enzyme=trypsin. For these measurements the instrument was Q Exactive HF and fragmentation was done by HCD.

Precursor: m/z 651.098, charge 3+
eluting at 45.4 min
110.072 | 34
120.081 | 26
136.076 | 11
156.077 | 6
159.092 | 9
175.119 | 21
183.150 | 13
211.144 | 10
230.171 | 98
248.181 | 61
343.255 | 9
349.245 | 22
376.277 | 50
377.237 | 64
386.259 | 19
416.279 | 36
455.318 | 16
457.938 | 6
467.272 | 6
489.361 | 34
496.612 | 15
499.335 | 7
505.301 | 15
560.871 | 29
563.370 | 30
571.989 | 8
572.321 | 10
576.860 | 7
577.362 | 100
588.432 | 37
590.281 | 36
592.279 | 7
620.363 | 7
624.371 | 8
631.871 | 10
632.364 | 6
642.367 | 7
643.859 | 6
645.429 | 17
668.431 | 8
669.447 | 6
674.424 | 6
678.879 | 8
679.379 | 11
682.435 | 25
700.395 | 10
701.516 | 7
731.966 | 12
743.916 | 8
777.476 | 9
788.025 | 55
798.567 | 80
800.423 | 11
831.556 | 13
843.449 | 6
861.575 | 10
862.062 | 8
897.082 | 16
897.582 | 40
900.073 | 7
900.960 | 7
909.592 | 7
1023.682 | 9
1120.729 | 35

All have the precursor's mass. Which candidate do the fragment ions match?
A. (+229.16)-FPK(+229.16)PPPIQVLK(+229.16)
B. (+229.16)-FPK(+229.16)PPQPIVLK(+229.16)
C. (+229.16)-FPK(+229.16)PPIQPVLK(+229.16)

B, peptide (+229.16)-FPK(+229.16)PPQPIVLK(+229.16). The b and y ion matches total 12 for A, 15 for B and 12 for C.

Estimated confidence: 0.99
Fragment assignments: b6²⁺ 577.362 | whole tag 230.171 | y5 798.567 | b1 377.237 | y10²⁺ 788.025 | y1 376.277 | y3 588.432 | b3²⁺ 416.279 | y8 1120.729 | y2 489.361 | y8²⁺ 560.871 | imm. F 120.081 | b8²⁺ 682.435 | a1 349.245 | precursor-NH3³⁺ 645.429 | int(PK(+229.16)) 455.318 | int(PI-CO) 183.150 | b3 831.556 | b9²⁺ 731.966 | int(PI) 211.144 | y7 1023.682 | y6-NH3 909.592 | y4 701.516